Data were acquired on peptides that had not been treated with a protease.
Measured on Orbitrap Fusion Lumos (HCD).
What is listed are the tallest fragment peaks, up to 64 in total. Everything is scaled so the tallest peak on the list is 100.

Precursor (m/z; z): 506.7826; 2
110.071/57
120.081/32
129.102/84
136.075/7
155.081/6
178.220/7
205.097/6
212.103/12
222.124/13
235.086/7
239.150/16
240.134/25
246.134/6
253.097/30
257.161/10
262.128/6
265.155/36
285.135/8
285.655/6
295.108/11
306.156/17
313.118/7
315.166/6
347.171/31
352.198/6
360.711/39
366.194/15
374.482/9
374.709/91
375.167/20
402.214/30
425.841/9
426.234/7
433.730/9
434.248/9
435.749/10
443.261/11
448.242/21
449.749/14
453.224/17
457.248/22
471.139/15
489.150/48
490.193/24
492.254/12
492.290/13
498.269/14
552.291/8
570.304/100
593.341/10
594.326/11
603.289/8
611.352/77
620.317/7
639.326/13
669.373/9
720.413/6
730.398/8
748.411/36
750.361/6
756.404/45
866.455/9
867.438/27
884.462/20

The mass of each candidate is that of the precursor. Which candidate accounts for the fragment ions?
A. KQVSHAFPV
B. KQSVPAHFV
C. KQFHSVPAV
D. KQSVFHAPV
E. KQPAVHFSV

B, peptide KQSVPAHFV. Counting the matched b and y ions gives 7 for A, 13 for B, 4 for C, 8 for D and 4 for E.

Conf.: near certain
Annotated peaks:
ion	m/z
imm. H	110.071
imm. F	120.081
b2-H2O	239.150
b2-NH3	240.134
b2	257.161
y2	265.155
int HF	285.135
y5(2+)	285.655
int PAH	306.156
int QSV	315.166
b7-NH3(2+)	366.194
b7(2+)	374.709
y3	402.214
b4-NH3	426.234
y8-H2O(2+)	433.730
b4	443.261
b8(2+)	448.242
int PAHF	453.224
precursor-NH3(2+)	498.269
y5	570.304
b6-H2O	593.341
b6-NH3	594.326
b6	611.352
y6	669.373
a7	720.413
b7-H2O	730.398
b7	748.411
y7	756.404
y8-H2O	866.455
y8-NH3	867.438
y8	884.462